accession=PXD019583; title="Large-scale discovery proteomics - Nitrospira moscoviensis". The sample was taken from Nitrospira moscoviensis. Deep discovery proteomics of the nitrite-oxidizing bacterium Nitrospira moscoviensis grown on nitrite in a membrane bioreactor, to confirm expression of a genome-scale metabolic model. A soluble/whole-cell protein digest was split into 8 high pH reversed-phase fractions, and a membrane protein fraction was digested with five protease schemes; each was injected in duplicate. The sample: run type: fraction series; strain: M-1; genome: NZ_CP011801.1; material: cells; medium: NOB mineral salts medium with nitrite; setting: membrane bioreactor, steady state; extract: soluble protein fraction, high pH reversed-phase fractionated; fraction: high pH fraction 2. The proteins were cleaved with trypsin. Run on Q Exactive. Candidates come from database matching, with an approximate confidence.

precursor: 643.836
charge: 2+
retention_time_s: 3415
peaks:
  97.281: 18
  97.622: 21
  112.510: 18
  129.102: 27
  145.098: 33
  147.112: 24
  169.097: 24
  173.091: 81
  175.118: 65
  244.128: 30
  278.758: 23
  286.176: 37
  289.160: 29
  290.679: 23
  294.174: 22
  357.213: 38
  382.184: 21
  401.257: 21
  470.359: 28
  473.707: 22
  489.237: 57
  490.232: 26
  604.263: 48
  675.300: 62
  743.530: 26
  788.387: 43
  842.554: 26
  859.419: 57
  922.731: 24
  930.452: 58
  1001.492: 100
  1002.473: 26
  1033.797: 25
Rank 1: TAIAAALADAENR (99%)
PTMs: none | Chemical formula: C53H91N17O20 | Theoretical neutral mass: 1285.6626 Da | Bond coverage: 10 of 12 | From protein: OmpA-like domain-containing protein (NITMOv2_2507, A0A0K2GD97) | Species: Nitrospira moscoviensis | Observed mass: 1285.657 Da | Stretches of unproven order: T1-A2, A10-E11
Peak identities:
145.098 → a2
173.091 → b2
175.118 → y1
286.176 → b3
289.160 → y2
357.213 → b4
489.237 → y4
604.263 → y5
675.300 → y6
788.387 → y7
859.419 → y8
930.452 → y9
1001.492 → y10